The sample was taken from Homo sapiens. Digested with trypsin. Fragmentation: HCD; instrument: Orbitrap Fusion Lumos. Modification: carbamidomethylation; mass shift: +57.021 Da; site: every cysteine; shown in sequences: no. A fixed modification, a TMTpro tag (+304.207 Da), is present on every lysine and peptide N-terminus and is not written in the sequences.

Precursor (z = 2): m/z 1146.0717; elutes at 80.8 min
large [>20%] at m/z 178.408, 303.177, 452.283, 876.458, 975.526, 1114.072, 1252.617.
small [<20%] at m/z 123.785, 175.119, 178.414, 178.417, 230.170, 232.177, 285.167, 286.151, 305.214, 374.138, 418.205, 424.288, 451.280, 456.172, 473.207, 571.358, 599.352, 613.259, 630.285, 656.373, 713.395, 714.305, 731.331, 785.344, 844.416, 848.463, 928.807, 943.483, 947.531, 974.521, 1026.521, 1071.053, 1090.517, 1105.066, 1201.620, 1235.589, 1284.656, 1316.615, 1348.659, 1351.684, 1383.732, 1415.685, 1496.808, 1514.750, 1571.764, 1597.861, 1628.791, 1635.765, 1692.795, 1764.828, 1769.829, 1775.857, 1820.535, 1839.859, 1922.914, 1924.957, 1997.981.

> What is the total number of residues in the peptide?
The peptide is 17 residues long.

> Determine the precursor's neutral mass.
Mass (neutral) 2290.129 Da, computed as (m/z − 1.00728) × 2.

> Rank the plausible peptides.
FFGGYVPEM[Oxidation]VLTPDDQR (99%)

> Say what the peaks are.
175.119: y1; 285.167: y2-H2O; 286.151: y2-NH3; 303.177: y2; 305.214: cleaved tag; 374.138: PEM[Oxidation] internal; 418.205: y3; 424.288: a1; 452.283: b1; 456.172: PDDQ internal; 473.207: VPEM[Oxidation] internal; 571.358: a2; 599.352: b2; 613.259: y5-NH3; 630.285: y5; 656.373: b3; 713.395: b4; 714.305: y6-NH3; 731.331: y6; 844.416: y7; 848.463: a5; 876.458: b5; 943.483: y8; 947.531: a6; 975.526: b6; 1026.521: y9-CH4SO; 1090.517: y9; 1114.072: p-CH4SO 2+; 1201.620: b8; 1252.617: y11-CH4SO; 1284.656: b9-CH4SO; 1316.615: y11; 1348.659: b9; 1351.684: y12-CH4SO; 1383.732: b10-CH4SO; 1415.685: y12; 1496.808: b11-CH4SO; 1514.750: y13-CH4SO; 1571.764: y14-CH4SO; 1597.861: b12-CH4SO; 1628.791: y15-CH4SO; 1635.765: y14; 1692.795: y15; 1775.857: y16-CH4SO; 1839.859: y16; 1924.957: b15-CH4SO

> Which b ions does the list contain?
b1, b2, b3, b4, b5, b6, b8 and b9.

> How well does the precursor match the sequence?
Since the calculated m/z is 1146.0705, the error works out to +1.0 ppm.

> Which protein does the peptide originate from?
Methionine--tRNA ligase, cytoplasmic (MARS1, P56192), residues 664 to 680.